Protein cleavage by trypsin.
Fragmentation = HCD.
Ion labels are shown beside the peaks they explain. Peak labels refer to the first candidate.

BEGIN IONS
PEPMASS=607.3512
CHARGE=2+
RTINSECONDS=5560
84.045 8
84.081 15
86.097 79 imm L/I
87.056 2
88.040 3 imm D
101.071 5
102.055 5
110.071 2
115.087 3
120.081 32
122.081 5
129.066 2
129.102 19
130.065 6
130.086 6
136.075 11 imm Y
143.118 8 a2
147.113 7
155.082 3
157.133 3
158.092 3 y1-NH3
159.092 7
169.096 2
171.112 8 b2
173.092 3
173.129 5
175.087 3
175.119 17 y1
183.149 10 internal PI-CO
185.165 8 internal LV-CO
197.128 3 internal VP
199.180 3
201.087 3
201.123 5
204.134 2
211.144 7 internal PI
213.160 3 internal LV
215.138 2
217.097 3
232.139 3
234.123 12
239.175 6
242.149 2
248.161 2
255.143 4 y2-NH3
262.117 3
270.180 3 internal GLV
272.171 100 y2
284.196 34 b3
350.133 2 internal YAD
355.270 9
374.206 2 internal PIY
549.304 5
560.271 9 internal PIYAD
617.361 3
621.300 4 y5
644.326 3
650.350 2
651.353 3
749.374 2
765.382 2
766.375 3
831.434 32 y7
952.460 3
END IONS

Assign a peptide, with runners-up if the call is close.
LGLVPIYADPR
Confidence: 98%

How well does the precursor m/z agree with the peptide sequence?
m/z (calc) = 607.3506; error = +1.0 ppm.

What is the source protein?
DNA-directed RNA polymerase RpoA/D/Rpb3-type domain-containing protein (PANT1444_LOCUS17171, A0A7S0F4D7, Phaeocystis antarctica), residues 92 to 102.

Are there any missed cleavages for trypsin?
Zero.